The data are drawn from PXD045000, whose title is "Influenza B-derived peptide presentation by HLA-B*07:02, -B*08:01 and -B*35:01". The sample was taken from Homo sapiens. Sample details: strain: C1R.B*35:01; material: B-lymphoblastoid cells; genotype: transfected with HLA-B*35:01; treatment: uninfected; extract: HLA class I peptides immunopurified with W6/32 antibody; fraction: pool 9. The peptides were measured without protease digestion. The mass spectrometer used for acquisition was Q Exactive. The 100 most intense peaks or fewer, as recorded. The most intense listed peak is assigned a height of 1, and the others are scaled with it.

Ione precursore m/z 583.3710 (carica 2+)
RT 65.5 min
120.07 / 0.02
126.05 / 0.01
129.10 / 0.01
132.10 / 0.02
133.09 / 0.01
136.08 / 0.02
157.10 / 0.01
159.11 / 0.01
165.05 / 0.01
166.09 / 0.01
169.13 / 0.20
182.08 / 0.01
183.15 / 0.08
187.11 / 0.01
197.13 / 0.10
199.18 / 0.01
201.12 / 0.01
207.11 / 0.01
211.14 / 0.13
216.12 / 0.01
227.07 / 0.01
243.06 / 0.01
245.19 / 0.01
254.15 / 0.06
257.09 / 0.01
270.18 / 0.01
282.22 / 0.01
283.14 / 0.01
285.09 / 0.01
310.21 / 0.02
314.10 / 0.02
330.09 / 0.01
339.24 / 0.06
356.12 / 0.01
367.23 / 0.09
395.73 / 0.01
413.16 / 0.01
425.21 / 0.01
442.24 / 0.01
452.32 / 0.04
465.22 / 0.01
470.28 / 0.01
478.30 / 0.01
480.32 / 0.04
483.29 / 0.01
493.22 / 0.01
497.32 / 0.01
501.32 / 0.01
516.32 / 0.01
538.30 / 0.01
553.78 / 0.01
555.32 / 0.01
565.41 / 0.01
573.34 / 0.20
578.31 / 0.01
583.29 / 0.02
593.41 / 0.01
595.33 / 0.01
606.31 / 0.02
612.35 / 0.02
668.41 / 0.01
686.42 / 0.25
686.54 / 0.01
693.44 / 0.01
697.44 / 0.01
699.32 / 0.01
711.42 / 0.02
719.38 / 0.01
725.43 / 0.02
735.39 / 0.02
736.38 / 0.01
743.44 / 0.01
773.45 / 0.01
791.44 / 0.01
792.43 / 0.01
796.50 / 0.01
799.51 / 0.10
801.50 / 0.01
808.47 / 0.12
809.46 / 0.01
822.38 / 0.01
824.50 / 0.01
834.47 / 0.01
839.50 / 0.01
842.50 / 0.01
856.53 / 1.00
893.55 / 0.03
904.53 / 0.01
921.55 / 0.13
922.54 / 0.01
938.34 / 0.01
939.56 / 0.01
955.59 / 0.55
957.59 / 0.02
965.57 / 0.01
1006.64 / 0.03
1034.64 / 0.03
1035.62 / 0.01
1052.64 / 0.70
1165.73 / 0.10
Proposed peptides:
1. IPVGLLGRDIL, 0.99
Mods: none; Molecular formula: C54H96N14O14; Calculated mass: 1164.7230 Da; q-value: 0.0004; From protein: Probable ATP-dependent RNA helicase DDX59 (DDX59, Q5T1V6); Species: Homo sapiens; Observed mass: 1164.727 Da
Explained peaks: int(VG-CO) 129.10; y1 132.10; int(VG) 157.10; int(PV-CO) 169.13; a2 183.15; int(PV) 197.13; b2 211.14; y2 245.19; int(PVG) 254.15; int(VGL) 270.18; a3 282.22; b3 310.21; a4 339.24; b4 367.23; int(LGRD) 442.24; a5 452.32; y9^2+ 478.30; b5 480.32; y5-H2O 555.32; a6 565.41; y5 573.34; b6 593.41; y6-H2O 668.41; y6 686.42; y7 799.51; y8-NH3 839.50; y8 856.53; a9 893.55; b9-NH3 904.53; b9 921.55; y9 955.59; a10 1006.64; b10 1034.64; y10-NH3 1035.62; y10 1052.64; precursor 1165.73